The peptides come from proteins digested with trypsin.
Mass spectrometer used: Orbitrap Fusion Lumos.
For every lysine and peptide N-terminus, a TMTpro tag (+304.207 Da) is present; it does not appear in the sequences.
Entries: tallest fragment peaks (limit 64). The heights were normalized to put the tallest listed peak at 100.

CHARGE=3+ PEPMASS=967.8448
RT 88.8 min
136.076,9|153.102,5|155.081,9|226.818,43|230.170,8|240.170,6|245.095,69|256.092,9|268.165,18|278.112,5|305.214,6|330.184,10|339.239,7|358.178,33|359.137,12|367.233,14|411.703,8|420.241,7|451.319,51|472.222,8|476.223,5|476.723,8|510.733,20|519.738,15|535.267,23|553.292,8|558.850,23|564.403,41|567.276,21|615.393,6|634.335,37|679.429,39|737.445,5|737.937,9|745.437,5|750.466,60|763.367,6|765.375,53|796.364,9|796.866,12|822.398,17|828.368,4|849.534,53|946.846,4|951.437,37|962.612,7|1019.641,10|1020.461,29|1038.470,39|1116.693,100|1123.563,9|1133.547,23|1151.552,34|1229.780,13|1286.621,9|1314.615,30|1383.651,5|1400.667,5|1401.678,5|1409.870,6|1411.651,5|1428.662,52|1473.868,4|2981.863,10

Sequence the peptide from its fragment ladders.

The precursor m/z of 967.8448 at charge 3+ translates to a neutral mass of 2900.513 Da.

y ladder, read from the C-terminal end, beginning with water plus a proton (19.018):
y1 451.319: +432.301 = K(+304.21)
y2 564.403: +113.084 = L/I
y3 679.429: +115.026 = D
y4 750.466: +71.037 = A
y5 849.534: +99.068 = V
y6 962.612: +113.078 = L/I
y7 1019.641: +57.029 = G
y8 1116.693: +97.052 = P
y9 1229.780: +113.087 = L/I
y11 1473.868: +244.088 = possibly D + E, or M(+15.99) + P
Going from the last y ion to the whole peptide (MH+): 1427.65 = an unassigned stretch

b ions read from the N-terminal end; the starting point is a proton (1.007):
b1 420.241: +419.234 = D with the terminal +304.21
b2 535.267: +115.026 = D
b3 634.335: +99.068 = V
b4 765.375: +131.040 = M
b5 822.398: +57.023 = G
b6 951.437: +129.039 = E
b7 1038.470: +87.033 = S
b8 1151.552: +113.082 = L/I
b9 1314.615: +163.063 = Y
b10 1428.662: +114.047 = N

So far the sequence reads DDVMGESLYN(244.088 Da)LPGLVADLK, with masses in place of the unread parts. L stands for leucine or isoleucine, which have the same mass.

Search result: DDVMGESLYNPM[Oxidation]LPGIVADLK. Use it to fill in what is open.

- PM[Oxidation]: calculated 244.088, observed 244.088
Calculated mass 2900.516 Da; observed 2900.513 Da.

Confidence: 99%
Matched peaks:
136.08	Y immonium
155.08	PG internal
245.10	PM[Oxidation] internal
268.17	LPG internal
278.11	YN internal
305.21	tag ion
358.18	PM[Oxidation]L internal
359.14	NPM[Oxidation] internal
367.23	PGIV internal
420.24	b1
451.32	y1
472.22	NPM[Oxidation]L internal
535.27	b2
558.85	y8^2+
564.40	y2
615.39	y9^2+
634.34	b3
679.43	y3
750.47	y4
765.38	b4
822.40	b5
849.53	y5
951.44	b6
962.61	y6
1019.64	y7
1020.46	b7-18
1038.47	b7
1116.69	y8
1123.56	a8
1133.55	b8-18
1151.55	b8
1229.78	y9
1286.62	a9
1314.62	b9
1400.67	a10
1401.68	a10 M+1
1409.87	y11-64
1428.66	b10
1473.87	y11